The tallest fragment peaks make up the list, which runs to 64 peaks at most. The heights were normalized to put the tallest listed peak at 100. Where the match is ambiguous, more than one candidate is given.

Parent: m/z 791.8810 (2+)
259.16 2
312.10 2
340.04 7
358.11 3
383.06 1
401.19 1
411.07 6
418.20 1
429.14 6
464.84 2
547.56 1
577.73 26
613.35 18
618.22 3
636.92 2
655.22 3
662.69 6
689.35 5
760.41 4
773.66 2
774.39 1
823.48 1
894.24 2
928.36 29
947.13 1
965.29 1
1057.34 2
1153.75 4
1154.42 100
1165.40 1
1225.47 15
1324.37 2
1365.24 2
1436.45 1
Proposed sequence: EEVAPEPAAAAEAEAK (prob. 99%)
Mods: none
Precursor error: -3.0 ppm
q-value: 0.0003
Organism: Oryza sativa
Peaks accounted for: y4 (418.20), y6 (618.22), y7 (689.35), y8 (760.41), y10 (928.36), y10(2+) (464.84), y12 (1154.42), y12(2+) (577.73), y13 (1225.47), y13(2+) (613.35), y14(2+) (662.69), b3 (358.11), b4 (429.14), b6 (655.22), b3-H2O (340.04), b4-H2O (411.07)

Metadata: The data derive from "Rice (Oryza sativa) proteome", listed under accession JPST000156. The sample comes from Oryza sativa. Conditions of this sample: material: undifferentiated cultured cells; extract: tryptic digest; fraction: IEF fraction 1. Protease: trypsin. Acquisition was done on LTQ Orbitrap. Fragment masses are of low resolution, good to about 0.5 m/z.